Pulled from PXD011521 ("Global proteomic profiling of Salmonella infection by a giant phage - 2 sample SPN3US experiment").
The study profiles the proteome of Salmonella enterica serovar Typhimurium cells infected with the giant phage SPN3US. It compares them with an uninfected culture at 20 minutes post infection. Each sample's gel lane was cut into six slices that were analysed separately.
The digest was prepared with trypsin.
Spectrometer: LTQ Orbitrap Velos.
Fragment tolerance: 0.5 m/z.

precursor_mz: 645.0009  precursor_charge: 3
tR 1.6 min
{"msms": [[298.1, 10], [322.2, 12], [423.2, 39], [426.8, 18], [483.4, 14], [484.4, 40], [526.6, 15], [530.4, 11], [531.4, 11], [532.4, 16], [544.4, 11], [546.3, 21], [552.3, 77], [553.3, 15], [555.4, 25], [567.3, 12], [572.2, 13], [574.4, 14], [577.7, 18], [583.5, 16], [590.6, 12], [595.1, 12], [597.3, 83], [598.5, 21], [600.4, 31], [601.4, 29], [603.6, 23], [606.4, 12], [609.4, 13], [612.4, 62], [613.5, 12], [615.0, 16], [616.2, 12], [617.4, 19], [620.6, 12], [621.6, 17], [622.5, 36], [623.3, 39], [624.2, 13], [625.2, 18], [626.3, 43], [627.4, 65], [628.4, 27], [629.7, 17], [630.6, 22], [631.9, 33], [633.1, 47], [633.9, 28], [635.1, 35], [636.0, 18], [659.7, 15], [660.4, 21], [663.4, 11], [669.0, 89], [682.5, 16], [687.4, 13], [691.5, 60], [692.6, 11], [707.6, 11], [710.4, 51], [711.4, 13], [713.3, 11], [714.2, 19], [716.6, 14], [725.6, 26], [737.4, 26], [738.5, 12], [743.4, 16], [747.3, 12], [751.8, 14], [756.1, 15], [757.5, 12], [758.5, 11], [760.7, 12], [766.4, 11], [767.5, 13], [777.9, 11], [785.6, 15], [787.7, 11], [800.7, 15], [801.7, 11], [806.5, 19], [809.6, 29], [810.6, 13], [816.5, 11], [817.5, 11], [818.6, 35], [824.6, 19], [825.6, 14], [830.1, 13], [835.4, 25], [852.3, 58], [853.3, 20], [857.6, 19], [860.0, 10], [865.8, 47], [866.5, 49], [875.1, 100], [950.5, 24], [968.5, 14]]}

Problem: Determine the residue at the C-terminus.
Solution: Arginine (R).

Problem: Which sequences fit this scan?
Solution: AIIDAILNGSLDNAETFR
Conf.: 0.99

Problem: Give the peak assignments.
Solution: 298.1 = b3, 322.2 = y2, 423.2 = y3, 484.4 = b5, 552.3 = y4, 553.3 = y4 M+1, 555.4 = y10(2+), 597.3 = b6, 598.5 = b6 M+1, 612.4 = y11(2+), 623.3 = y5, 624.2 = y5 M+1, 669.0 = y12(2+), 691.5 = b14(2+), 710.4 = b7, 711.4 = b7 M+1, 725.6 = y13(2+), 737.4 = y6, 738.5 = y6 M+1, 756.1 = b15(2+), 806.5 = b8-18 or b16(2+), 818.6 = y15(2+), 824.6 = b8, 835.4 = y7-17, 852.3 = y7, 853.3 = y7 M+1, 875.1 = y16(2+), 968.5 = b10